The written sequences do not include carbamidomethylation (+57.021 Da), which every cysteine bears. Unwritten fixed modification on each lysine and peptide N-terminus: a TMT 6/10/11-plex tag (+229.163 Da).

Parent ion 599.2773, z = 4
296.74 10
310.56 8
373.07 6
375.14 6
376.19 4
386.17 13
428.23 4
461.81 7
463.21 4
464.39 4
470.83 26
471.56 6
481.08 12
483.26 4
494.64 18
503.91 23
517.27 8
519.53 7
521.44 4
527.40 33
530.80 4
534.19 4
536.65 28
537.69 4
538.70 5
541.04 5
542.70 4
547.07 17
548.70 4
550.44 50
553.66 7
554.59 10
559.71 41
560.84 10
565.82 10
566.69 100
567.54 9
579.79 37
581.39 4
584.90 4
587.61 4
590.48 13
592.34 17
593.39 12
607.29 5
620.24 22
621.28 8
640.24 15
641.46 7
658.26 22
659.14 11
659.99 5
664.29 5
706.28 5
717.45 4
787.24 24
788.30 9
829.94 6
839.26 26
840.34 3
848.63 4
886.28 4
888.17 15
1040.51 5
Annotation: [(375.14, "y3"), (658.26, "y6"), (787.24, "y7"), (886.28, "y8"), (839.26, "y14++"), (386.17, "b2"), (483.26, "b3"), (620.24, "b4"), (310.56, "b4++"), (481.08, "b7++"), (538.70, "b8++"), (607.29, "b9++"), (536.65, "b12+++"), (579.79, "b13+++"), (640.24, "y6-H2O"), (527.40, "y14-H3PO4+++"), (559.71, "y14+++ or y15-H3PO4+++"), (592.34, "y15+++ or a4"), (888.17, "y15++ or b14-H2O++"), (621.28, "b4 isotope"), (659.14, "y6 isotope"), (788.30, "y7 isotope")]
First choice: GVPHPEDDHS[Phospho]QVEGPESLR
ID confidence: 0.98
Precursor error: -2.1 ppm
Cleavages seen: 11 of 18
Measured neutral mass: 2393.080 Da
Residues whose order the peaks leave open: G1-V2, E6-D7, S10-Q11, G14-E16, S17-R19

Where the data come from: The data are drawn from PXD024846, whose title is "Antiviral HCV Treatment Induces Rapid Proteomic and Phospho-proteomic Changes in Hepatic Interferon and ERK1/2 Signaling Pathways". Biological source: Homo sapiens. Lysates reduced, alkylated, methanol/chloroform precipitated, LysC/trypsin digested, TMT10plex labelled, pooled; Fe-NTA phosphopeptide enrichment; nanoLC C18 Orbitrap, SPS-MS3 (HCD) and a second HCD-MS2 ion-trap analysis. The sample: material: liver biopsy; clinical group: chronic hepatitis C virus infection; treatment: before and after direct-acting antiviral therapy mixed in TMT plex. Instrument | Orbitrap Fusion. Low-resolution MS/MS; allow 0.5 m/z on fragment masses.